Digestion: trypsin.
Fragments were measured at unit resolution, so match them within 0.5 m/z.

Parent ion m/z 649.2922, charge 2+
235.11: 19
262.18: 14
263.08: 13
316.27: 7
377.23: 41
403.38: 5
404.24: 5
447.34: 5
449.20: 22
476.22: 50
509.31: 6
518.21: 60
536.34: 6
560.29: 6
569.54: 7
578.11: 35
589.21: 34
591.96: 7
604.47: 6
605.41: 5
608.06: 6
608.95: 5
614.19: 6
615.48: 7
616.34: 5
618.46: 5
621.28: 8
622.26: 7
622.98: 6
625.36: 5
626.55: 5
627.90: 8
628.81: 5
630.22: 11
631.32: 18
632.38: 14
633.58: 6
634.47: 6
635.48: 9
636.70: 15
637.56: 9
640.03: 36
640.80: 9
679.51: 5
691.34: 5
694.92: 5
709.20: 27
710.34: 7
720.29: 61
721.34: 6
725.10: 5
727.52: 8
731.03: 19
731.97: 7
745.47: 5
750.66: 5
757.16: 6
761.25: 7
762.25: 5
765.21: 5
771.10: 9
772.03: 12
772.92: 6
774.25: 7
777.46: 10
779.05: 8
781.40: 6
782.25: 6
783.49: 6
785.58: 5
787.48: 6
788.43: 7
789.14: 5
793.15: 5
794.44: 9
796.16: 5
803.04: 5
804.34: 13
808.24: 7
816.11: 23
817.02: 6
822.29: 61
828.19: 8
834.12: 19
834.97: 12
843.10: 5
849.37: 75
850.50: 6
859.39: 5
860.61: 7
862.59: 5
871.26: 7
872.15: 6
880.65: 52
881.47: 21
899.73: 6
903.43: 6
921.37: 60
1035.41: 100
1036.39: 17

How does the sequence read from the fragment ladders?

Precursor neutral mass is 1296.570 Da (m/z 649.2922, charge state 2+).

Series: y; read from: C-terminus; start: water plus a proton (19.018):
y2 262.18: +243.16 = tentatively D + K/Q, or E + N, or G + W, or R + S, order unknown
y3 377.23: +115.05 = D
y4 476.22: +98.99 = V
y5 589.21: +112.99 = L/I
y6 720.29: +131.08 = M
y7 849.37: +129.08 = E
y8 1035.41: +186.04 = W
Step from the final y ion to the whole peptide (MH+): 262.17 = tentatively D + F, or D + M(+15.99), or M + M, or V + Y, order unknown

b ions: N-terminus first, starting mass one proton (1.007):
b2 263.08: +262.07 = tentatively D + F, or D + M(+15.99), or M + M, or V + Y, order unknown
b3 449.20: +186.12 = W
b4 578.11: +128.91 = E
b5 709.20: +131.09 = M
b6 822.29: +113.09 = L/I
b7 921.37: +99.08 = V
Remaining mass between the last b ion and MH+ - H2O: 358.20 = a stretch of undetermined residues

Combined: [262.07]WEMLVD[243.16]. These steps give only the mass of each gap. Each L may be isoleucine.

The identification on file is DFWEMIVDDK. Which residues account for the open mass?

- DF: calculated 262.095, observed 262.07
- DK: calculated 243.122, observed 243.16
Whole peptide: calculated 1296.570 Da, measured 1296.570.

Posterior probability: 99%
Peak assignments:
ion	m/z
a2	235.11
y2	262.18
b2	263.08
y3	377.23
b3	449.20
y4	476.22
y8(2+)	518.21
b4	578.11
y5	589.21
parent-18(2+)	640.03
b5	709.20
b5+i	710.34
y6	720.29
y6+i	721.34
b6-18	804.34
b6	822.29
y7	849.37
y7+i	850.50
b7-18	903.43
b7	921.37
y8	1035.41